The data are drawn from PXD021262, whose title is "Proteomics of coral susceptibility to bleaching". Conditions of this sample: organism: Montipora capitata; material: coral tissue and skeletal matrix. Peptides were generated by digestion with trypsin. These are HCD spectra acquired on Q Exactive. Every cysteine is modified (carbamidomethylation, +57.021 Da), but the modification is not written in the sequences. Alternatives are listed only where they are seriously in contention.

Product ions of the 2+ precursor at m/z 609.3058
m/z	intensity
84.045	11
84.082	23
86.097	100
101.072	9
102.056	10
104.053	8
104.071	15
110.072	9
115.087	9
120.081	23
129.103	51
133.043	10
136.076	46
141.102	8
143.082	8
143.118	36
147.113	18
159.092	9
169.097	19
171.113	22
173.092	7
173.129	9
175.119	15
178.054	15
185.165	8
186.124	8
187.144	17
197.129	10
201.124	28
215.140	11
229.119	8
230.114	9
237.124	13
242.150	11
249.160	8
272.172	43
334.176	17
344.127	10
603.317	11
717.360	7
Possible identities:
1) AVAAGMNPMDIK, probability 0.90
Modifications: none
Theoretical neutral mass: 1216.5944 Da
Cleavages seen: 5 of 11
Precursor neutral mass: 1216.597 Da
Order not fixed by the main ion series: A1-V2, A4-M6, P8-I11
Assigned peaks:
84.045	11	?
84.082	23	immonium K-NH3
86.097	100	immonium L/I
101.072	9	?
102.056	10	?
104.053	8	immonium M
104.071	15	?
110.072	9	?
115.087	9	?
120.081	23	?
129.103	51	y1-H2O+
133.043	10	?
136.076	46	?
141.102	8	?
143.082	8	?
143.118	36	a2+
147.113	18	y1+
159.092	9	?
169.097	19	?
171.113	22	b2+
173.092	7	?
173.129	9	?
175.119	15	?
178.054	15	?
185.165	8	?
186.124	8	?
187.144	17	?
197.129	10	?
201.124	28	?
215.140	11	?
229.119	8	?
230.114	9	?
237.124	13	?
242.150	11	b3+
249.160	8	?
272.172	43	?
334.176	17	?
344.127	10	internal PMD
603.317	11	y5+
717.360	7	y6+